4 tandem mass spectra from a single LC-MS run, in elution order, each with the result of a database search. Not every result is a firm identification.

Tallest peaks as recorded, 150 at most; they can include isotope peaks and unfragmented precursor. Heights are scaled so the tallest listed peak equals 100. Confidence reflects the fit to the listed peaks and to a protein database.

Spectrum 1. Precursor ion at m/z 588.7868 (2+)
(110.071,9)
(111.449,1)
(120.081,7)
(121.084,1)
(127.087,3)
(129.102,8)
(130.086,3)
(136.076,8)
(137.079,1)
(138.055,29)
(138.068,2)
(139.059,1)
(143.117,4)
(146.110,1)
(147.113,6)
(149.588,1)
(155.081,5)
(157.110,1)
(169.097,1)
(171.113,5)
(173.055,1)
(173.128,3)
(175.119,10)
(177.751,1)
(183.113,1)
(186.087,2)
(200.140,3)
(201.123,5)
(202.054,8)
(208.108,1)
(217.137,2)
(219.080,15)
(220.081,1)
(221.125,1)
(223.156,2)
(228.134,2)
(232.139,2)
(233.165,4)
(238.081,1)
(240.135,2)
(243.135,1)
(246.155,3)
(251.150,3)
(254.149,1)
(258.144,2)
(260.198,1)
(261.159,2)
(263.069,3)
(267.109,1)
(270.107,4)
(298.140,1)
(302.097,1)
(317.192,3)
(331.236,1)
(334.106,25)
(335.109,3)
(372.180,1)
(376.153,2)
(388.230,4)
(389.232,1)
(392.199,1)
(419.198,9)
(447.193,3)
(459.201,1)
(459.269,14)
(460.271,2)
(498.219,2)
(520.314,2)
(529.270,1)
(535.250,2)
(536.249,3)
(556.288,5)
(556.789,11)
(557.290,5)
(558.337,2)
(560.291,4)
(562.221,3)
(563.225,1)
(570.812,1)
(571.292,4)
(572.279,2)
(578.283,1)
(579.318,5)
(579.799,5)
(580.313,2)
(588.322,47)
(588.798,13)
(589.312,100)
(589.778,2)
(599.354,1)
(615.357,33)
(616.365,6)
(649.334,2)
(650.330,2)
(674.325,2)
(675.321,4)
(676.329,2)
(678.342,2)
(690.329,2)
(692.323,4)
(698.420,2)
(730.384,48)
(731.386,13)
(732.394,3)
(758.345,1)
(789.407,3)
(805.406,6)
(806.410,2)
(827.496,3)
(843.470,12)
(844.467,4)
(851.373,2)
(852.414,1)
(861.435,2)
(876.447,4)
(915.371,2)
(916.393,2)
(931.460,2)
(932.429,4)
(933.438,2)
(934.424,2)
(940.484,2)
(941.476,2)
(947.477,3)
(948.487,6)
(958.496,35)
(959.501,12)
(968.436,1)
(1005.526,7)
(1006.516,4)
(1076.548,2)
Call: AM(ox)DIN(deam)GVAAAAR
How sure: 99%
Modifications: oxidation on M2 and deamidation on N5
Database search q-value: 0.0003
Protein's organism: Scophthalmus maximus
Fragment assignments:
143.117: internal VA-CO
155.081: b2-CH4SO+
171.113: internal VA
173.055: internal N(deam)G
175.119: y1+
219.080: b2+
220.081: b2+ 13C
228.134: internal GVA
246.155: y2+
263.069: internal M(ox)D
270.107: b3-CH4SO+
317.192: y3+
334.106: b3+
335.109: b3+ 13C
376.153: internal M(ox)DI
388.230: y4+
389.232: y4+ 13C
419.198: a4+
447.193: b4+
459.269: y5+
460.271: y5+ 13C
498.219: b5-CH4SO+
556.789: precursor-CH4SO++
557.290: precursor-CH4SO++ 13C
558.337: y6+
562.221: b5+
563.225: b5+ 13C
615.357: y7+
616.365: y7+ 13C
730.384: y8+
731.386: y8+ 13C
732.394: y8+ 13C2
843.470: y9+
844.467: y9+ 13C
940.484: y10-H2O+
941.476: y10-NH3+
958.496: y10+
959.501: y10+ 13C

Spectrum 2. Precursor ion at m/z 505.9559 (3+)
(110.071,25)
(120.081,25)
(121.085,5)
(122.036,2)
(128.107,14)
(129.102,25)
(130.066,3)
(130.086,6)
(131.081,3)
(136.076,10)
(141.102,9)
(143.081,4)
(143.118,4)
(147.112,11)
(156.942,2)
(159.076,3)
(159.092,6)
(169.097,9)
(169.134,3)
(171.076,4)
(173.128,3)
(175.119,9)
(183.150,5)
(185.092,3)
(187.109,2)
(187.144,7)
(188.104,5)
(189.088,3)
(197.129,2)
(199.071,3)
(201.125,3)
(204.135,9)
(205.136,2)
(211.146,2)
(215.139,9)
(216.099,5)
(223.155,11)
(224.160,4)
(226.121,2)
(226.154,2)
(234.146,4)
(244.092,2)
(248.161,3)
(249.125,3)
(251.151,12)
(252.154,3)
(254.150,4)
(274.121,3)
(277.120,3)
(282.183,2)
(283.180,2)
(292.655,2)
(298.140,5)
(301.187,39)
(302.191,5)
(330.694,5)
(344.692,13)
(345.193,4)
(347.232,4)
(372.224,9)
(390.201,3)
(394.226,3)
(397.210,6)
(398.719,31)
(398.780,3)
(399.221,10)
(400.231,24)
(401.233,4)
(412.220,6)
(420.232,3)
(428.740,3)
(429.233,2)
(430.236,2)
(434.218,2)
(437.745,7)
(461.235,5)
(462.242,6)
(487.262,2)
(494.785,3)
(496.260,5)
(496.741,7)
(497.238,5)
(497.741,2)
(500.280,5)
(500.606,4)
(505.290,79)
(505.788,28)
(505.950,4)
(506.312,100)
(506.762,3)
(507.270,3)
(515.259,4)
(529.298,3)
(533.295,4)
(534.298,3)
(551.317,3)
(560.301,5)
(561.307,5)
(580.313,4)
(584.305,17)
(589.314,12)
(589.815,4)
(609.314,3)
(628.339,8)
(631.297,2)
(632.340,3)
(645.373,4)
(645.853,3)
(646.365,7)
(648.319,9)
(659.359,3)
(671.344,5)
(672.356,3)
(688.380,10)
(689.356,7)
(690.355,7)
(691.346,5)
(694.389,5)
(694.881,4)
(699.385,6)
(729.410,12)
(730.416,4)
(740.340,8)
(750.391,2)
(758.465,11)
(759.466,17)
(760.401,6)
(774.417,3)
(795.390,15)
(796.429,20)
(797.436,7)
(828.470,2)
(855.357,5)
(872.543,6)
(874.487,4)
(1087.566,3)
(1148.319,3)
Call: KPLPDHVSIVEPK(cam)
How sure: 30%
Lower-ranked matches: KPLPDHVSIVE(cam)PK (confidence 5%); other (confidence 65%)
The site of the modification is ambiguous.
Fragment assignments (best match):
110.071: imm. H
187.109: y1-NH3+
204.135: y1+
205.136: y1+ 13C
226.154: b2+
301.187: y2+
302.191: y2+ 13C
344.692: b6++
345.193: b6++ 13C
394.226: b7++
412.220: y3-H2O+
428.740: b8-H2O++
429.233: b8-NH3++
437.745: b8++
500.280: precursor-NH3+++
529.298: y4+
551.317: b5+
580.313: y10-H2O++
589.314: y10++
589.815: y10++ 13C
645.853: y11++
671.344: b6-NH3+
688.380: b6+
694.389: y12++
729.410: y6+
730.416: y6+ 13C
828.470: y7+
874.487: b8+

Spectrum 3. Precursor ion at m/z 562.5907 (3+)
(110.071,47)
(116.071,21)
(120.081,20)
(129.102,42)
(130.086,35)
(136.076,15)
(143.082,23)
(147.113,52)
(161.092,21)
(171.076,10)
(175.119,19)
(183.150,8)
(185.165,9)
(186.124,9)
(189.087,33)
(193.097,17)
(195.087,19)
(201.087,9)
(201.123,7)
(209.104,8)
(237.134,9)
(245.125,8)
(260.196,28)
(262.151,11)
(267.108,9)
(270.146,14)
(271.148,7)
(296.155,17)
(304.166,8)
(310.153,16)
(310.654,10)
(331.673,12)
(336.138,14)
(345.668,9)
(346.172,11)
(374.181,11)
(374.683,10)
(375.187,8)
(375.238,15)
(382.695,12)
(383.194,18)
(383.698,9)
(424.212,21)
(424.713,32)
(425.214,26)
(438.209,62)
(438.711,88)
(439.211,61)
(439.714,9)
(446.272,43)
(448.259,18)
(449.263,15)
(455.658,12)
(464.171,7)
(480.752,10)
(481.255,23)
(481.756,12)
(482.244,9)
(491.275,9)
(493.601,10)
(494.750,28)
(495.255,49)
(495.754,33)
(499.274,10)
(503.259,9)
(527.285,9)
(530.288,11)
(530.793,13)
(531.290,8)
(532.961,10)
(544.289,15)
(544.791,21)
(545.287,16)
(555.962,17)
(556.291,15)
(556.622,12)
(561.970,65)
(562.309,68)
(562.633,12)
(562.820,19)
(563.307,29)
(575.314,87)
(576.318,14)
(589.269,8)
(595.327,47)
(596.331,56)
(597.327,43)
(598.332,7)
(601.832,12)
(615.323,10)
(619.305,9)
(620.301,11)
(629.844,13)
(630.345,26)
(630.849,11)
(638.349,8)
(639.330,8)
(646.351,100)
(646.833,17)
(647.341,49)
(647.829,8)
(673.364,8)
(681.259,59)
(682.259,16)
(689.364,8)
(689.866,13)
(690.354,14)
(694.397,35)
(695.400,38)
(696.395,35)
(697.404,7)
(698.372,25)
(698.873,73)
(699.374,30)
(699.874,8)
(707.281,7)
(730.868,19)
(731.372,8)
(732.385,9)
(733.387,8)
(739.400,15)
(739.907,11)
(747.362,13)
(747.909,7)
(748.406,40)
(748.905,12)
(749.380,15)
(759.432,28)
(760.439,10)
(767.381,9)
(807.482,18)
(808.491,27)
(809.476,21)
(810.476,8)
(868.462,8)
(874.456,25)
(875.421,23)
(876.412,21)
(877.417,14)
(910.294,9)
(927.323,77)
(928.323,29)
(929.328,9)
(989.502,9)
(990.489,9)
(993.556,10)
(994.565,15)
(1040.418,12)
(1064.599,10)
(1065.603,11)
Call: HEQN(deam)GNMDLAEALSR
How sure: 70%
Lower-ranked matches: HEQNGN(deam)MDLAEALSR (confidence 25%)
The site of the modification is ambiguous.
Protein's organism: Scophthalmus maximus
Fragment assignments (best match):
110.071: imm. H
175.119: y1+
245.125: y2-NH3+
262.151: y2+
267.108: b2+
375.238: y3+
446.272: y4+
455.658: b8-NH3++
464.171: b8++
494.750: y9-NH3++
503.259: y9++
575.314: y5+
576.318: y5+ 13C
646.351: y6+
681.259: b6+
682.259: b6+ 13C
759.432: y7+
760.439: y7+ 13C
874.456: y8+
910.294: b8-NH3+
927.323: b8+
928.323: b8+ 13C
929.328: b8+ 13C2
1040.418: b9+

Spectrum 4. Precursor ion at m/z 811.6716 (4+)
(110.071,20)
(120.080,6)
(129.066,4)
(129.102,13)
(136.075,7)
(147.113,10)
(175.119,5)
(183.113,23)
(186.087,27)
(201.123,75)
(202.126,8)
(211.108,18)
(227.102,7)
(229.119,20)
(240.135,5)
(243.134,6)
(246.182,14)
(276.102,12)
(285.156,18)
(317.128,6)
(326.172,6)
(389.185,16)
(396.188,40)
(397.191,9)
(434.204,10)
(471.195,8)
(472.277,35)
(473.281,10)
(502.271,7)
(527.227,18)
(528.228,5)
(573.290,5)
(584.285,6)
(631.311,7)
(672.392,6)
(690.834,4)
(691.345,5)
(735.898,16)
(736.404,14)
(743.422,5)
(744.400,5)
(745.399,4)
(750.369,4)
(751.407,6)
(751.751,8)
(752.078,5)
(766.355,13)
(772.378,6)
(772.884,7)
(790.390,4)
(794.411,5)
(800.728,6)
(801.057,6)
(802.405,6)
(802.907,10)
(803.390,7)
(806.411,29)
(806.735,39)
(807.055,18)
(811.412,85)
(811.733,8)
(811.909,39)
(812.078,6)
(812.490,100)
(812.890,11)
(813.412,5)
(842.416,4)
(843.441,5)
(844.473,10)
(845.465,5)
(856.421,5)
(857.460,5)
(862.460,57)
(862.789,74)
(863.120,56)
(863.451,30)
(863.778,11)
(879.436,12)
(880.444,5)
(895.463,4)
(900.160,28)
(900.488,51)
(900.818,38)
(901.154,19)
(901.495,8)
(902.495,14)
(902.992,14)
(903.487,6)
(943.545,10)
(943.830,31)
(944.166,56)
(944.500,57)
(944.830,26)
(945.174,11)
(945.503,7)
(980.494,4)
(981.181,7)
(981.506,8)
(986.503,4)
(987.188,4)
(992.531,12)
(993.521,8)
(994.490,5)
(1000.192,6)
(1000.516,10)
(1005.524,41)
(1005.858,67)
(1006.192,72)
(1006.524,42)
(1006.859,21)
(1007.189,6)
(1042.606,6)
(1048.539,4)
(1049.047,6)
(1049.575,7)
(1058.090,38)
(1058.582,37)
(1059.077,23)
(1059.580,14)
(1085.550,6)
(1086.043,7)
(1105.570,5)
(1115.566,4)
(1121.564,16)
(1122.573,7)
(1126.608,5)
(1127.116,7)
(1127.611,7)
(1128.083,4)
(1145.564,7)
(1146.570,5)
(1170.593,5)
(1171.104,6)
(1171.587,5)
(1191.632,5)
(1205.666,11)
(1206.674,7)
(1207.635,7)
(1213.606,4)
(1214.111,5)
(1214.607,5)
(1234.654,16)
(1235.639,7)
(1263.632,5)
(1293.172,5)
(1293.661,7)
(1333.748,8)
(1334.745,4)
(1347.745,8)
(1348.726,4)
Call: EVGQMIGFEHPTIPVHHQYVVTATVPEVK as its M+1 isotope
How sure: 99%
Modifications: none
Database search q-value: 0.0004
Protein's organism: Scophthalmus maximus
Fragment assignments:
110.071: imm. H
120.080: imm. F
129.102: y1-H2O+
136.075: imm. Y
147.113: y1+
186.087: internal GQ
201.123: a2+
202.126: a2+ 13C
211.108: b2-H2O+
227.102: internal PE
229.119: b2+
246.182: y2+
285.156: internal VGQ
317.128: internal GQM
326.172: internal VPE
396.188: b4-H2O+
397.191: b4-H2O+ 13C
471.195: internal GFEH
472.277: y4+
473.281: y4+ 13C
527.227: b5-H2O+
528.228: b5-H2O+ 13C
672.392: y6+
735.898: y13++
736.404: y13++ 13C
743.422: y7+
751.407: y20+++
794.411: y21+++
843.441: y22+++
844.473: y8+
845.465: y15-NH3++
862.460: y23+++
862.789: y23+++ 13C
863.120: y23+++ 13C2
863.451: y23+++ 13C3
900.160: y24+++
900.488: y24+++ 13C
900.818: y24+++ 13C2
901.154: y24+++ 13C3
902.495: y16++
902.992: y16++ 13C
903.487: y16++ 13C2
943.545: y9+
943.830: y25+++
944.166: y25+++ 13C
944.500: y25+++ 13C2
944.830: y25+++ 13C3
986.503: y26+++
1005.524: y27+++
1005.858: y27+++ 13C
1006.192: y27+++ 13C2
1006.524: y27+++ 13C3
1042.606: y10+
1049.575: y19-NH3++
1058.090: y19++
1126.608: y20++
1127.116: y20++ 13C
1127.611: y20++ 13C2
1205.666: y11+
1206.674: y11+ 13C
1293.172: y23++
1333.748: y12+
1334.745: y12+ 13C

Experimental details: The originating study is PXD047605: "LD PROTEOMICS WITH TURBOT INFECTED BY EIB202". This one is from Scophthalmus maximus. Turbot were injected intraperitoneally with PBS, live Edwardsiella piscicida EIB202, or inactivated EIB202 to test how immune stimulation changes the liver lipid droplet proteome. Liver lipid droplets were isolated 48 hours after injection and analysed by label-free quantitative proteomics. Experimental condition: material: liver lipid droplets; time: 48 hours post-injection; treatment: PBS injection (control). The digestion used trypsin. Fragmentation by HCD; spectra measured on Q Exactive HF.